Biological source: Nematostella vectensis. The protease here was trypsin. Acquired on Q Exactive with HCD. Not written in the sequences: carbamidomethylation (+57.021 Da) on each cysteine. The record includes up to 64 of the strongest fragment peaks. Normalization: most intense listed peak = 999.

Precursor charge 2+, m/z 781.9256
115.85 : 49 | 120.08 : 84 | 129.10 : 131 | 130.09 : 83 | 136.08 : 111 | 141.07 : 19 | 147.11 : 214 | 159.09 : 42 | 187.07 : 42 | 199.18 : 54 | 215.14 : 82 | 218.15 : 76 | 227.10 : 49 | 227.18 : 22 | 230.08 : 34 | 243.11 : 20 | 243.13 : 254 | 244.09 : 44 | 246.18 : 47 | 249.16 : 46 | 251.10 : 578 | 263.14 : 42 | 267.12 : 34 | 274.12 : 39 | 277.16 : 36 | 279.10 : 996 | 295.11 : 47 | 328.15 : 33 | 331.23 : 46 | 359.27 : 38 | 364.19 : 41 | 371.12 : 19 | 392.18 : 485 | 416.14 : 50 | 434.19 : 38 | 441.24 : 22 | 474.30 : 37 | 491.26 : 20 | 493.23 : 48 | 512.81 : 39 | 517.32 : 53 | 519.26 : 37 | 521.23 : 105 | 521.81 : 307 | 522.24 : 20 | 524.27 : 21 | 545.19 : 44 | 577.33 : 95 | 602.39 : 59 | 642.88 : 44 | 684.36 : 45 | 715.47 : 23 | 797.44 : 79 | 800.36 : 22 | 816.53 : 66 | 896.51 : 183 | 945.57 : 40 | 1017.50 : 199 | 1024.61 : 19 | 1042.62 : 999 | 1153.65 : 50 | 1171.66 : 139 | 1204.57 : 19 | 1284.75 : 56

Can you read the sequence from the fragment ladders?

The precursor appears at m/z 781.9256 with charge 2+; its neutral mass is 1561.837 Da.

From a start of water plus a proton (19.018), the y ions read from the C-terminal end:
y1 147.11: +128.09 = K
y2 246.18: +99.07 = V
y3 359.27: +113.09 = L/I
y4 474.30: +115.03 = D
y5 602.39: +128.09 = K
y6 715.47: +113.08 = L/I
y7 816.53: +101.06 = T
y8 945.57: +129.04 = E
y9 1042.62: +97.05 = P
y10 1171.66: +129.04 = E
y11 1284.75: +113.09 = L/I
Subtract the last y ion from the whole peptide (MH+): 278.09 = possibly D + Y, or F + M, or M + M(+15.99) (order not shown)

In the b series, reading runs from the N-terminus and begins at a proton (1.007):
b2 279.10: +278.09 = possibly D + Y, or F + M, or M + M(+15.99) (order not shown)
b3 392.18: +113.08 = L/I
b4 521.23: +129.05 = E
b(n) 1204.57: +683.34 = a stretch of undetermined residues
Last b -> MH+ - H2O (whole peptide): 340.26 = a stretch of undetermined residues

Putting the steps together: <278.09>LEPETLKDLVK. This is not a full sequence. I and L are not distinguished.

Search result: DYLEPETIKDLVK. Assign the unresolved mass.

- DY: calculated 278.090, observed 278.09
Total: 1561.824 Da calculated, 1561.837 Da from the precursor.

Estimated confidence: very high
Peak assignments:
  147.11 y1
  246.18 y2
  359.27 y3
  474.30 y4
  602.39 y5
  715.47 y6
  816.53 y7
  945.57 y8
  1042.62 y9
  521.81 y9 2+
  1171.66 y10
  1284.75 y11
  642.88 y11 2+
  279.10 b2
  392.18 b3
  521.23 b4
  1204.57 b10
  129.10 y1-H2O
  130.09 y1-NH3
  1024.61 y9-H2O
  512.81 y9-H2O 2+
  1153.65 y10-H2O
  577.33 y10-H2O 2+
  251.10 a2
  364.19 a3
  493.23 a4
  215.14 int. TI
  227.10 int. EP
  243.13 int. LE
  249.16 int. YL-CO
  277.16 int. YL
  328.15 int. PET
  441.24 int. PETI
  684.36 int. PETIKD
  136.08 Imm-Y